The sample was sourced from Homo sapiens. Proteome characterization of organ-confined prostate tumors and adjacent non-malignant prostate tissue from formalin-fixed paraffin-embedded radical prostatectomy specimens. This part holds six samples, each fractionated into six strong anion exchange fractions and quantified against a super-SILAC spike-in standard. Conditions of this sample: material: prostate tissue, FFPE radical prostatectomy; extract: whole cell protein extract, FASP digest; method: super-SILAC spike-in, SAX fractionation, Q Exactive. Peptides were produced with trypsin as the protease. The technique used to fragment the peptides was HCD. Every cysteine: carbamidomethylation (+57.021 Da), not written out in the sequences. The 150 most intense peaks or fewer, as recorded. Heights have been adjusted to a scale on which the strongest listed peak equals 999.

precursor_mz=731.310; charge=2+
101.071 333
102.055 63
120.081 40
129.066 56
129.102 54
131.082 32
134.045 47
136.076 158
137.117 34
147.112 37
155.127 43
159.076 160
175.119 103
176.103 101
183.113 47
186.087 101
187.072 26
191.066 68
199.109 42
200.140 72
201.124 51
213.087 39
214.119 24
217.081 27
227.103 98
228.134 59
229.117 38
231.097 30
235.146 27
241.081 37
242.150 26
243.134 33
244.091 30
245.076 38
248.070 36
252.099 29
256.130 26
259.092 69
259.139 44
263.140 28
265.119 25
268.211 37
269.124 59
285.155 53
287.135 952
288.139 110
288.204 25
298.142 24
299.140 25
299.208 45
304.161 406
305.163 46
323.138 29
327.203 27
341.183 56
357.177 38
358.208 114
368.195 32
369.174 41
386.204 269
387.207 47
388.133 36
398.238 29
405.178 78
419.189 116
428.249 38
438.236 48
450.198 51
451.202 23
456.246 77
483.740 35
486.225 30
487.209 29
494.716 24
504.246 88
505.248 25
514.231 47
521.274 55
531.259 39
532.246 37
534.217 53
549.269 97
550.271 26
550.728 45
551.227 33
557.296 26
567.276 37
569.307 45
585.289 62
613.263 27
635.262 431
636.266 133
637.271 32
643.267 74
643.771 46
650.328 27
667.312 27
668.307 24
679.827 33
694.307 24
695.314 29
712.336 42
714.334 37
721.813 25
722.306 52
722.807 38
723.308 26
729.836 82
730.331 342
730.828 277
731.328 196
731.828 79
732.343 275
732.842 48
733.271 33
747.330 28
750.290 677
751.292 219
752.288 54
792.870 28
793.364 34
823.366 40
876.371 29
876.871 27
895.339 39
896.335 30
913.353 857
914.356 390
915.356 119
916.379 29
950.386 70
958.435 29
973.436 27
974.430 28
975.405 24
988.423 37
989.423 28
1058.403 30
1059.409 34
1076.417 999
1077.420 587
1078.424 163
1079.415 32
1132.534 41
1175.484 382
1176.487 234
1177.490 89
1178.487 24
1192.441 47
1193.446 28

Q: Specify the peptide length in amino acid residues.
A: 12 residues in total.

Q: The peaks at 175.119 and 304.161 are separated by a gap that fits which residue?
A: The gap is 129.042, which matches glutamate (E), residue mass 129.043.

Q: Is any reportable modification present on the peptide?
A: Yes, the peptide has deamidation on N7.

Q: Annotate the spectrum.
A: Imm-Q = 101.071; Imm-E = 102.055; a2 = 131.082; Imm-Y = 136.076; b2 = 159.076; y1 = 175.119; int. GQ = 186.087; int. QV-CO = 200.140; int. N[+0.9840]T = 217.081; int. QV = 228.134; int. VY-CO = 235.146; int. DE = 245.076; a3 = 259.139; int. VY = 263.140; b3-H2O = 269.124; int. GQV = 285.155; b3 = 287.135; b3+i = 288.139; y2 = 304.161; y2+i = 305.163; a4 = 358.208; b4-H2O = 368.195; b4-NH3 = 369.174; b4 = 386.204; b4+i = 387.207; y3 = 419.189; a5 = 521.274; b5-H2O = 531.259; y4 = 534.217; b5 = 549.269; b5+i = 550.271; y5 = 635.262; y5+i = 636.266; y5+2i = 637.271; y10-H2O(2+) = 643.267; y10-H2O(2+)+i = 643.771; b6 = 712.336; parent-H2O(2+) = 722.306; parent-H2O(2+)+i = 722.807; parent-H2O(2+)+2i = 723.308; y6-NH3 = 733.271; y6 = 750.290; y6+i = 751.292; y6+2i = 752.288; y7-H2O = 895.339; y7-H2O+i = 896.335; y7 = 913.353; y7+i = 914.356; y7+2i = 915.356; y8-H2O = 1058.403; y8-H2O+i = 1059.409; y8 = 1076.417; y8+i = 1077.420; y8+2i = 1078.424; y9 = 1175.484; y9+i = 1176.487; y9+2i = 1177.490; y9+3i = 1178.487

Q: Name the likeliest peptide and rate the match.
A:
1) TGQVYYN[+0.9840]TDDER (0.99)